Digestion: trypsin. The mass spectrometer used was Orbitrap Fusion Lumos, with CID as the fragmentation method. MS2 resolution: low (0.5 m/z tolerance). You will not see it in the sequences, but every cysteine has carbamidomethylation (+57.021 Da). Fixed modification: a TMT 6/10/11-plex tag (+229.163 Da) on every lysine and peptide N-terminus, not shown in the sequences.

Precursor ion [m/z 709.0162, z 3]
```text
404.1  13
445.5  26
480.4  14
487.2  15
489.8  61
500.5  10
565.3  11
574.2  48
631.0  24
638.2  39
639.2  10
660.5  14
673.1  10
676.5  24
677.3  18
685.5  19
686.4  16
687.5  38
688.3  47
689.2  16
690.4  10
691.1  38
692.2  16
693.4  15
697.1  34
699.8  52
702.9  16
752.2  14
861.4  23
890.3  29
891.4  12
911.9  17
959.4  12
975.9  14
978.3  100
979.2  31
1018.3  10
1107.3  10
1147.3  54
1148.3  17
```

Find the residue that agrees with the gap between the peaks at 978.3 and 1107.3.
The observed gap, 129.0, agrees with the residue mass of glutamate (E), 129.0.

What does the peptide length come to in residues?
Length: 17 residues.

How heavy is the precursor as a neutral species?
Result 2124.027 Da; calc: (m/z − 1.00728) × 3.

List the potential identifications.
* SVASGGW[Oxidation]QEPENPHTQR (90%)

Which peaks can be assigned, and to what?
y3	404.1
b3	487.2
y8^2+	489.8
b9-H2O^2+	565.3
b4 or b9^2+	574.2
y5	638.2
y5 13C	639.2
b11^2+	687.5
b6	688.3
b6 13C	689.2
p-H2O^3+	702.9
y6	752.2
b14^2+	861.4
b7	890.3
b7 13C	891.4
b15^2+	911.9
b16^2+	975.9
y8	978.3
y8 13C	979.2
b8	1018.3
y9	1107.3
b9	1147.3
b9 13C	1148.3

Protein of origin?
Dynactin subunit 4 (DCTN4, Q9UJW0), residues 127 to 143.

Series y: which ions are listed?
y3, y5, y6, y8 and y9.

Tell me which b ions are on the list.
b3, b6, b7, b8, b9, b11, b14, b15 and b16.

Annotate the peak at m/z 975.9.
It is b16^2+ at m/z 975.9: the first 16 residues (SVASGGWQEPENPHTQ), charge 2+.